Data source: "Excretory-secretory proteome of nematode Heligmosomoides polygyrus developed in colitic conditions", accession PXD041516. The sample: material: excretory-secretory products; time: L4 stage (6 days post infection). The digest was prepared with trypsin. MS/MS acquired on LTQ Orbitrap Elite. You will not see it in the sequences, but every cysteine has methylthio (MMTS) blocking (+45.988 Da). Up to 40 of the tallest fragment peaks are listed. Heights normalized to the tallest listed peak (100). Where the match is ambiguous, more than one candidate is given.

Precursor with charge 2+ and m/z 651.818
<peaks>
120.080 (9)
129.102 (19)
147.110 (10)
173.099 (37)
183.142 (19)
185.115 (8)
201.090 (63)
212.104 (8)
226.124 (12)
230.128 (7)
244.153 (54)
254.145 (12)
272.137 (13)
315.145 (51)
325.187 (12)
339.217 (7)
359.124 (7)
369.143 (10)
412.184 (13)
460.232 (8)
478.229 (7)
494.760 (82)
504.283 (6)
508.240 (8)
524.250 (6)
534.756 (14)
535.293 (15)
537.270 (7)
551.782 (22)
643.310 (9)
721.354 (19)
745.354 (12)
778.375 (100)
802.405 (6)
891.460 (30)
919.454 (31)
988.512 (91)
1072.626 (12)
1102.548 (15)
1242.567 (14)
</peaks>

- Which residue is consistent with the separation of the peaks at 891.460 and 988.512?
  The step is 97.052; proline (P) has residue mass 97.053 and matches it.

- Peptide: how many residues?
  13 amino acid residues.

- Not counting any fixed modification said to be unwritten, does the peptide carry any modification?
  Yes: deamidation on N8.

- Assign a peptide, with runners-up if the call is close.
  #1 AENPLGAN(+0.98)GYAPK | 95%

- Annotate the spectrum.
  129.10 y1-H2O, 201.09 b2, 212.10 int NP, 325.19 int NPL, 412.18 b4, 494.76 y10++, 508.24 b5-NH3, 535.29 y5, 551.78 y11++, 643.31 p-NH3++, 721.35 y7, 778.38 y8, 891.46 y9, 988.51 y10, 1102.55 y11

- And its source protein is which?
  Venom allergen/ancylostoma secreted protein-like 10 (G4XWX9), residues 68 to 80.